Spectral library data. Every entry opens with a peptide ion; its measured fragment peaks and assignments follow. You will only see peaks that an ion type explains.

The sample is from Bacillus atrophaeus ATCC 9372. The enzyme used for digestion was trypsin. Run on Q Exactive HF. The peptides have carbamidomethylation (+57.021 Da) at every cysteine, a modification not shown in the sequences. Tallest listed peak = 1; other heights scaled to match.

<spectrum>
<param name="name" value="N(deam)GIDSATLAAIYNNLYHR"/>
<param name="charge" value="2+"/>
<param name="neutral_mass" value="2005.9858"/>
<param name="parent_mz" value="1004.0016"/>
<MZ>175.119 201.123 229.118 286.137 401.168 475.240 559.247 642.275 702.364 755.357 816.402 826.389 897.427 915.443 979.471 995.484 1092.542 1163.591 1234.628 1347.706 1448.755 1519.803</MZ>
<intensity>0.46 0.18 0.27 0.11 0.21 0.17 0.15 0.23 0.12 0.16 0.34 0.21 0.12 0.18 0.90 0.21 0.62 0.98 1.00 0.44 0.63 0.16</intensity>
<ion>"y1" "internal ID-CO" "internal ID" "b3" "b4" "y3" "b6" "b7-H2O" "y5" "b8-H2O" "y6" "b9-H2O" "b10-H2O" "b10" "y7" "precursor-NH3++" "y8" "y9" "y10" "y11" "y12" "y13"</ion>
</spectrum>
Estimated confidence: 98%